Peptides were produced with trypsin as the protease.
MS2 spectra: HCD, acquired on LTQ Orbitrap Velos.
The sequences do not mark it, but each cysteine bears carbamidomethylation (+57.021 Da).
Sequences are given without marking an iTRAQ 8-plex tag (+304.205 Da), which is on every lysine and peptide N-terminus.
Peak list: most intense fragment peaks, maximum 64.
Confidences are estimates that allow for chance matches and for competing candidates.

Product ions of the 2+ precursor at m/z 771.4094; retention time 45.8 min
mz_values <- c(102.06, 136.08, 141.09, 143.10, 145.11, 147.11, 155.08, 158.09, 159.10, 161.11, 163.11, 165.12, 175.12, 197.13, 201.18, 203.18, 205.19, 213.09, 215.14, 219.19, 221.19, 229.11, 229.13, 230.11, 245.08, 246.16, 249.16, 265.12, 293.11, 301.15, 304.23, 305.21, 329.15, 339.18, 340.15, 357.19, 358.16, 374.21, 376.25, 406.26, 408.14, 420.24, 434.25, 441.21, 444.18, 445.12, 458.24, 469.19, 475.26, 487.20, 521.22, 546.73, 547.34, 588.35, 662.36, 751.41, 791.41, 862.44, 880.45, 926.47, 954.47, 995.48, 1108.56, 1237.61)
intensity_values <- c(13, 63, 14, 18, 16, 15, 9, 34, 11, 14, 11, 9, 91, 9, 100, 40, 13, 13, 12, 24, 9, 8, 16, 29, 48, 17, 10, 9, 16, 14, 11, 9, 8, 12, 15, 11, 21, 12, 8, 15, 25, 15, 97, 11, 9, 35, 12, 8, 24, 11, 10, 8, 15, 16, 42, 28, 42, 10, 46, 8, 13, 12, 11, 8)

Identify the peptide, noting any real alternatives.
EIDEYITQAR
Conf.: 99%

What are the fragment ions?
175.12 -> y1; 246.16 -> y2; 374.21 -> y3; 475.26 -> y4; 588.35 -> y5; 751.41 -> y6; 880.45 -> y7; 995.48 -> y8; 1108.56 -> y9; 434.25 -> b1; 547.34 -> b2; 662.36 -> b3; 791.41 -> b4; 954.47 -> b5; 158.09 -> y1-NH3; 229.13 -> y2-NH3; 357.19 -> y3-NH3; 458.24 -> y4-NH3; 862.44 -> y7-H2O; 406.26 -> a1; 926.47 -> a5; 197.13 -> int. IT-H2O; 215.14 -> int. IT; 229.11 -> int. ID; 230.11 -> int. TQ; 245.08 -> int. DE; 265.12 -> int. EY-CO; 293.11 -> int. EY; 301.15 -> int. TQA; 340.15 -> int. IDE-H2O; 358.16 -> int. IDE; 408.14 -> int. DEY; 521.22 -> int. IDEY; 102.06 -> imm E; 136.08 -> imm Y; 305.21 -> cleaved tag

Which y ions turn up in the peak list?
y1, y2, y3, y4, y5, y6, y7, y8 and y9.

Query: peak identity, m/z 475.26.
The peak at m/z 475.26 is the ion y4, which here means the last 4 residues (TQAR), charge 1+.